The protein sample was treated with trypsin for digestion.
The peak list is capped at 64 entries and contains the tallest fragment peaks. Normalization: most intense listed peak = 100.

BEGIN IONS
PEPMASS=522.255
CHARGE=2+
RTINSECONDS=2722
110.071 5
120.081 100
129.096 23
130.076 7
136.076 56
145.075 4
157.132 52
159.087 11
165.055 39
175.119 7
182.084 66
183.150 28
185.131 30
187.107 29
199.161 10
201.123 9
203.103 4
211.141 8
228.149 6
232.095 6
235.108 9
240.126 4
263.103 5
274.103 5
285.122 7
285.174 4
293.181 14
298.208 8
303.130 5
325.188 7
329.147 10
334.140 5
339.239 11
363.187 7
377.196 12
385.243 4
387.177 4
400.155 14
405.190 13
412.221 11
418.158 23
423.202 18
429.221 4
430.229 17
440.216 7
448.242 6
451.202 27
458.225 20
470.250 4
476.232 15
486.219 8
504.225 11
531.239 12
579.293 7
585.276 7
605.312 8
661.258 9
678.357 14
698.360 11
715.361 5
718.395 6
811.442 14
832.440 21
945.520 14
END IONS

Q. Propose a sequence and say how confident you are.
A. AIISGSADFY
Estimated confidence: 98%

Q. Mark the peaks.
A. [(182.084, "y1"), (329.147, "y2"), (185.131, "b2"), (298.208, "b3"), (385.243, "b4"), (715.361, "b8"), (157.132, "a2"), (274.103, "SAD internal"), (303.130, "SGSA internal"), (334.140, "ADF internal"), (120.081, "Imm-F"), (136.076, "Imm-Y")]

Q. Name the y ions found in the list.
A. y1 and y2.

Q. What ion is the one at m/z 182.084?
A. m/z 182.084 is labelled y1, which refers to the last residue (Y), charge 1+.

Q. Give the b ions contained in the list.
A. b2, b3, b4 and b8.